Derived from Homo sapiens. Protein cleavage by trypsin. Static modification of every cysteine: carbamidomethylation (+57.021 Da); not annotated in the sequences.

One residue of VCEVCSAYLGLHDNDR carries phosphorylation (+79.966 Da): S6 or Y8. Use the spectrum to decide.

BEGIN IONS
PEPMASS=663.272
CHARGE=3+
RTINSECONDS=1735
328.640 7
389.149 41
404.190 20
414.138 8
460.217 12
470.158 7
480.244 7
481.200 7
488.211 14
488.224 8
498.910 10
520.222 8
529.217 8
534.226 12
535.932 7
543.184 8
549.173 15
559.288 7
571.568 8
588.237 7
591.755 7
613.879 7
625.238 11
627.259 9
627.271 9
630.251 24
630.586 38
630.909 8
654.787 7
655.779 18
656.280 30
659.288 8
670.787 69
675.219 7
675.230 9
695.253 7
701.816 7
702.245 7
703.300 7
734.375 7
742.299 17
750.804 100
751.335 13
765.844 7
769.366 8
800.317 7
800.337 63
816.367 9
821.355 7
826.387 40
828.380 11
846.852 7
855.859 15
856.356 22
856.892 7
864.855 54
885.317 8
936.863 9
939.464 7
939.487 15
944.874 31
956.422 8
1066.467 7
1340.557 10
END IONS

The ions y9^2 at 591.755 and y10^2 at 627.271 fit Y8 and not S6. site: Y8 | peptide: VCEVCSAY(+79.97)LGLHDNDR.

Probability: 99%
Fragment ions:
y5^2: 328.640
b3: 389.149
y3: 404.190
b4: 488.211
y9^2: 591.755
y10^2: 627.271
y15^3: 630.251
y15^3 M+1: 630.586
y5: 656.280
y11^2: 670.787
y12-NH3^2: 742.299
y12^2: 750.804
y6-H2O: 751.335
y6: 769.366
y13^2: 800.337
y7: 826.387
y14-H2O^2: 855.859
y14-NH3^2: 856.356
y14^2: 864.855
y8: 939.464
y15^2: 944.874
y11: 1340.557